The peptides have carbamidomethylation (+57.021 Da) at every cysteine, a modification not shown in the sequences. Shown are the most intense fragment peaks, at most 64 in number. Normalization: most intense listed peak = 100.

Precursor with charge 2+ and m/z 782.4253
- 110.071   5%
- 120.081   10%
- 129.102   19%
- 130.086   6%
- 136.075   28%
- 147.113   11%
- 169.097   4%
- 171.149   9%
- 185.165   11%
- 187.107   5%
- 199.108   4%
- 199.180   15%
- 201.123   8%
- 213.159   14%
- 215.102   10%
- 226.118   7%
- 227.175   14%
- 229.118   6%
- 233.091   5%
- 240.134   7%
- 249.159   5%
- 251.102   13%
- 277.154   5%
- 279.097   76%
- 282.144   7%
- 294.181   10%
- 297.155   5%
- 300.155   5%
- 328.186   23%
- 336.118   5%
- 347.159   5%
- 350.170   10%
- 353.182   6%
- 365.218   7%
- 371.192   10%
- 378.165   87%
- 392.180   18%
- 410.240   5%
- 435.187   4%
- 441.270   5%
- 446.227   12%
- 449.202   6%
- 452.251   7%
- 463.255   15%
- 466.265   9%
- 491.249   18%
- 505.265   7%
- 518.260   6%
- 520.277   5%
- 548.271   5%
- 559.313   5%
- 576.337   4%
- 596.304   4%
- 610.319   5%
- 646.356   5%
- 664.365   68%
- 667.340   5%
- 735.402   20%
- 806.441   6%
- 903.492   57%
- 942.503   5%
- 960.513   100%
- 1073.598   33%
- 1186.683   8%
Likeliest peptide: YDVLLGPAAPTTAFK (prob. 0.99)
Modifications: none | Molecular formula: C74H114N16O21 | Theoretical neutral mass: 1562.8344 Da | Error: +1.0 ppm | Explained intensity: 85% | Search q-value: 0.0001 | Protein's organism: Acetivibrio thermocellus | Observed mass: 1562.836 Da
Fragment ions:
- 110.071   5% "?"
- 120.081   10% "F immonium"
- 129.102   19% "y(1)-H2O"
- 130.086   6% "y(1)-NH3"
- 136.075   28% "Y immonium"
- 147.113   11% "y(1)"
- 169.097   4% "int PA"
- 171.149   9% "?"
- 185.165   11% "int VL-CO"
- 187.107   5% "int DV-CO"
- 199.108   4% "int PT"
- 199.180   15% "int LL-CO"
- 201.123   8% "?"
- 213.159   14% "int VL"
- 215.102   10% "int DV"
- 226.118   7% "int GPA"
- 227.175   14% "int LL"
- 229.118   6% "?"
- 233.091   5% "?"
- 240.134   7% "int PAA"
- 249.159   5% "?"
- 251.102   13% "a(2)"
- 277.154   5% "y(2)-NH3"
- 279.097   76% "b(2)"
- 282.144   7% "int PTT-H2O"
- 294.181   10% "y(2)"
- 297.155   5% "int GPAA"
- 300.155   5% "int PTT"
- 328.186   23% "int DVL"
- 336.118   5% "?"
- 347.159   5% "?"
- 350.170   10% "a(3)"
- 353.182   6% "?"
- 365.218   7% "y(3)"
- 371.192   10% "int APTT"
- 378.165   87% "b(3)"
- 392.180   18% "?"
- 410.240   5% "?"
- 435.187   4% "?"
- 441.270   5% "int DVLL"
- 446.227   12% "?"
- 449.202   6% "?"
- 452.251   7% "y(9)²⁺"
- 463.255   15% "a(4)"
- 466.265   9% "y(4)"
- 491.249   18% "b(4)"
- 505.265   7% "?"
- 518.260   6% "int PTTAF"
- 520.277   5% "?"
- 548.271   5% "?"
- 559.313   5% "?"
- 576.337   4% "?"
- 596.304   4% "?"
- 610.319   5% "?"
- 646.356   5% "y(6)-H2O"
- 664.365   68% "y(6)"
- 667.340   5% "?"
- 735.402   20% "y(7)"
- 806.441   6% "y(8)"
- 903.492   57% "y(9)"
- 942.503   5% "y(10)-H2O"
- 960.513   100% "y(10)"
- 1073.598   33% "y(11)"
- 1186.683   8% "y(12)"

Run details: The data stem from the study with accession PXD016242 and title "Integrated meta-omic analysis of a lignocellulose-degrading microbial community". Conditions of this sample: organism: SEM1b microbial consortium (Ruminiclostridium thermocellum, Coprothermobacter proteolyticus, Methanothermobacter thermautotrophicus and others); material: cells from culture; medium: spruce cellulose medium; time: 18 h. Peptides were produced with trypsin as the protease. The spectra come from Q Exactive, and fragmentation was by HCD.